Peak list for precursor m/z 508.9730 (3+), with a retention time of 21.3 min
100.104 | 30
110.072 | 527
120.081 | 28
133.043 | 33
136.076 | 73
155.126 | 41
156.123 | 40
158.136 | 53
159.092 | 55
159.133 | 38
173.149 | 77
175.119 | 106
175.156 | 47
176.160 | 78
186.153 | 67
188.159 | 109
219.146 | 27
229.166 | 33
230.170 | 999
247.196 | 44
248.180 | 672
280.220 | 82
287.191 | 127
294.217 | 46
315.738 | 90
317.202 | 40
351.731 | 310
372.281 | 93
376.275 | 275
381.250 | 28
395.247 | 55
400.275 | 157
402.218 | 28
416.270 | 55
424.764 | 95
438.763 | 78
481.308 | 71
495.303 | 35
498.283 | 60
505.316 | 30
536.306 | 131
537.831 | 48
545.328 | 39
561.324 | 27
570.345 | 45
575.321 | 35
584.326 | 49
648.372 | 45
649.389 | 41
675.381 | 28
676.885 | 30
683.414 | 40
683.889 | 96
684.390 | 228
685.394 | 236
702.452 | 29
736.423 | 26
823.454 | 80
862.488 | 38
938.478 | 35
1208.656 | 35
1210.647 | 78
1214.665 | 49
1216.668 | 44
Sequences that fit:
1. (tmt)-K(tmt)DSSLC(cam)K(tmt), probability 0.99
Mods: a TMT 6/10/11-plex tag on the N-terminus, a TMT 6/10/11-plex tag on K1, carbamidomethylation on C6 and a TMT 6/10/11-plex tag on K7; Precursor mass error: +1.4 ppm; Intensity explained: 34%; Bond coverage: 6 of 6; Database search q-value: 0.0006
Identified fragments:
100.104 | 30 none
110.072 | 527 none
120.081 | 28 none
133.043 | 33 immonium C(cam)
136.076 | 73 none
155.126 | 41 none
156.123 | 40 none
158.136 | 53 none
159.092 | 55 none
159.133 | 38 none
173.149 | 77 none
175.119 | 106 none
175.156 | 47 none
176.160 | 78 none
186.153 | 67 none
188.159 | 109 none
219.146 | 27 none
229.166 | 33 none
230.170 | 999 whole tag
247.196 | 44 none
248.180 | 672 none
280.220 | 82 none
287.191 | 127 none
294.217 | 46 b1++
315.738 | 90 none
317.202 | 40 none
351.731 | 310 b2++
372.281 | 93 none
376.275 | 275 y1
381.250 | 28 none
395.247 | 55 b3++
400.275 | 157 none
402.218 | 28 none
416.270 | 55 none
424.764 | 95 none
438.763 | 78 b4++
481.308 | 71 none
495.303 | 35 b5++
498.283 | 60 none
505.316 | 30 none
536.306 | 131 y2
537.831 | 48 none
545.328 | 39 none
561.324 | 27 none
570.345 | 45 none
575.321 | 35 b6++
584.326 | 49 none
648.372 | 45 none
649.389 | 41 y3
675.381 | 28 none
676.885 | 30 none
683.414 | 40 none
683.889 | 96 none
684.390 | 228 none
685.394 | 236 none
702.452 | 29 b2
736.423 | 26 y4
823.454 | 80 y5
862.488 | 38 none
938.478 | 35 y6
1208.656 | 35 none
1210.647 | 78 none
1214.665 | 49 none
1216.668 | 44 none

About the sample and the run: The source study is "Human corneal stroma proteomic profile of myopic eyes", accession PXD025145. Sample species: Homo sapiens. Recorded for this sample: run type: fraction series; material: corneal stroma tissue (surgical lenticule); clinical group: myopia; tmt channels: low myopia (3 pools) and high myopia (3 pools); fraction: fraction 14. Cleaved with trypsin. The spectra come from Q Exactive, and fragmentation was by HCD.